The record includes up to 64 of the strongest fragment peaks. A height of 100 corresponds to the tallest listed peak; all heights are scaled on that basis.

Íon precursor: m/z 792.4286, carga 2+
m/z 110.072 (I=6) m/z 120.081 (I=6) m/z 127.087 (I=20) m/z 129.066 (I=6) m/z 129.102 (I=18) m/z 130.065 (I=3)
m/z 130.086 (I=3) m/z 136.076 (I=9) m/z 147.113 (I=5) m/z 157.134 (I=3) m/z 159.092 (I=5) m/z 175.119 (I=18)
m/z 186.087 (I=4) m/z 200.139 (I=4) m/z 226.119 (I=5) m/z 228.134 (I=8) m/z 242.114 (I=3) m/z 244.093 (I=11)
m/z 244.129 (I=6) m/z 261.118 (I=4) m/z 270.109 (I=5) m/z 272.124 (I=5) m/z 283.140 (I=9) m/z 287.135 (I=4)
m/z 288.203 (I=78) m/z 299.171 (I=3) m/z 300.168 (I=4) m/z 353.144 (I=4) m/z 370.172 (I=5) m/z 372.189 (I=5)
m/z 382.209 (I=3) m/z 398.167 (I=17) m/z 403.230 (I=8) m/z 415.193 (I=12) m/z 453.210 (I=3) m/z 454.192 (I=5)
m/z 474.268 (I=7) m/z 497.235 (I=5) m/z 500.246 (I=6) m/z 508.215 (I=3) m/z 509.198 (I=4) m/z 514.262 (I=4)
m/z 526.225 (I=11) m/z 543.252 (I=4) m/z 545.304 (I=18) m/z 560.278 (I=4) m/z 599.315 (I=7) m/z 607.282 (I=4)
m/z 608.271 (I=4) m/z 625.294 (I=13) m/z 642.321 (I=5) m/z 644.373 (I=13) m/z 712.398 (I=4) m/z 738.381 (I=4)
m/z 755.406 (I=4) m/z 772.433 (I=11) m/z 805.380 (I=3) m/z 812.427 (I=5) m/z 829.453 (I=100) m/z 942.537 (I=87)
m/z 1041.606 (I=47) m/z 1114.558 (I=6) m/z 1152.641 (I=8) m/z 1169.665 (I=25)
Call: GADK[Carbamyl]QVIGQVAADLR
ID confidence: high, 90%
Calculated mass: 1582.8427 Da
Explained intensity: 74%
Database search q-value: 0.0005
Observed mass: 1582.843 Da
Residues whose order the peaks leave open: G1-A2
Ion assignments:
129.07,b2+
175.12,y1+
186.09,internal GQ
200.14,internal QV-CO
228.13,internal QV
244.09,b3+
287.14,internal DK[Carbamyl]
288.20,y2+
299.17,internal IGQ
300.17,internal K[Carbamyl]Q
398.17,b4-NH3+
403.23,y3+
415.19,b4+
474.27,y4+
514.26,internal DK[Carbamyl]QV
526.23,b5-NH3+
543.25,b5+
545.30,y5+
625.29,b6-NH3+
642.32,b6+
644.37,y6+
738.38,b7-NH3+
755.41,b7+
772.43,y7+
812.43,b8+
829.45,y8+
942.54,y9+
1041.61,y10+
1152.64,y11-NH3+
1169.67,y11+

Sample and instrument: The peptides come from proteins digested with trypsin. These are HCD spectra acquired on Q Exactive HF.